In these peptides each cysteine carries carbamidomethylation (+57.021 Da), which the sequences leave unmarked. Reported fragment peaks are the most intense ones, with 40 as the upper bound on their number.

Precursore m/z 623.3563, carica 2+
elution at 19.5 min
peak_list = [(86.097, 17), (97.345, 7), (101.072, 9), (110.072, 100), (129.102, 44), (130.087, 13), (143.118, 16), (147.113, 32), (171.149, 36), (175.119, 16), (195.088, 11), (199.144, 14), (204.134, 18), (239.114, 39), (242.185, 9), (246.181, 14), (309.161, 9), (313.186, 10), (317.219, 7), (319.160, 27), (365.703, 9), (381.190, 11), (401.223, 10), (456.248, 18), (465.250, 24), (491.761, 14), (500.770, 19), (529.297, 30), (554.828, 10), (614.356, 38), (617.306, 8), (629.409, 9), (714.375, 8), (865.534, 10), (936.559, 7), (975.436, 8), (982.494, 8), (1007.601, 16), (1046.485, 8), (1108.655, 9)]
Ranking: {"HTAAHVLAQAVK": "99%"}
Theoretical neutral mass: 1244.6990 Da | Error: -0.7 ppm | Backbone bonds with an ion: 10 of 11 | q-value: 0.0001 | Observed mass: 1244.698 Da
Fragment assignments: 110.072 [Imm-H], 129.102 [y1-H2O], 239.114 [b2], 614.356 [precursor-H2O 2+], 147.113 [y1], 465.250 [b9 2+], 500.770 [b10 2+], 456.248 [b9-H2O 2+], 86.097 [Imm-L/I], 1007.601 [y10], 246.181 [y2], 491.761 [b10-H2O 2+], 130.087 [y1-NH3], 381.190 [b4], 865.534 [y8], 554.828 [y11 2+], 401.223 [b8 2+], 629.409 [y6], 101.072 [Imm-Q], 309.161 [b6 2+], 1108.655 [y11], 365.703 [b7 2+], 617.306 [b6], 936.559 [y9], 317.219 [y3]
Likely interfering peptide: VVNAM(ox)GQPIDGK [z=2] - 199.144 [b2], 204.134 [y2], 313.186 [b3], 319.160 [y3], 529.297 [y5], 714.375 [y7]

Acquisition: This sample is of Moorella thermoacetica ATCC 39073 origin. Experimental condition: strain: ATCC 39073; material: spores; treatment: sporulation at 55 °C; medium: meat liver agar; extract: total spore protein extract. Protease: trypsin. Precursors were fragmented using HCD; instrument: Exactive Plus.